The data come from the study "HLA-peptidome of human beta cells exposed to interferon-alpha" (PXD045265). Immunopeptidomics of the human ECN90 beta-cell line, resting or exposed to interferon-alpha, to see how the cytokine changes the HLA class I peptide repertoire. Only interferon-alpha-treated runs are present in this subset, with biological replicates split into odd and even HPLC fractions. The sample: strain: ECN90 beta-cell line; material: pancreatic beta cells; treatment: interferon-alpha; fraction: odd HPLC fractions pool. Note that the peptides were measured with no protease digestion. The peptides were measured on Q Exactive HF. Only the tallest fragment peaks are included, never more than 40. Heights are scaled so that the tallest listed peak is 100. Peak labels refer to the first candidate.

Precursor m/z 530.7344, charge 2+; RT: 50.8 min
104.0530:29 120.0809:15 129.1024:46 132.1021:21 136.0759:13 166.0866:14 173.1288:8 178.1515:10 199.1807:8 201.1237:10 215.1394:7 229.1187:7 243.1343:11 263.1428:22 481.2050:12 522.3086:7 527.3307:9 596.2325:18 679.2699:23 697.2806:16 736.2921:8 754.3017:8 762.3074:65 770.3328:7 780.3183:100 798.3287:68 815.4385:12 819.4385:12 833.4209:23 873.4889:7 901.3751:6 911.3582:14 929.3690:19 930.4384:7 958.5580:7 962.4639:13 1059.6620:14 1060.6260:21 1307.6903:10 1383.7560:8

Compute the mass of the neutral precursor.
Taking the proton mass 1.00728 off the m/z and then multiplying by 2 gives 1059.454 Da.

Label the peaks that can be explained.
mz,ion
132.1021,y1
263.1428,y2
481.2050,b4
596.2325,b5
697.2806,b6
798.3287,b7
929.3690,b8
679.2699,b6-H2O
780.3183,b7-H2O
911.3582,b8-H2O
770.3328,a7
901.3751,a8
104.0530,M immonium

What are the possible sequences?
HEDVDTTML
Confidence: 99%

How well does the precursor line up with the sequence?
Since the calculated m/z is 530.7344, the error works out to 0.0 ppm.

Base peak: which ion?
What appears at m/z 780.3183 is b7-H2O, namely the first 7 residues (HEDVDTT), charge 1+ after loss of water.

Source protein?
Sestrin-3 (SESN3, P58005), residues 393 to 401.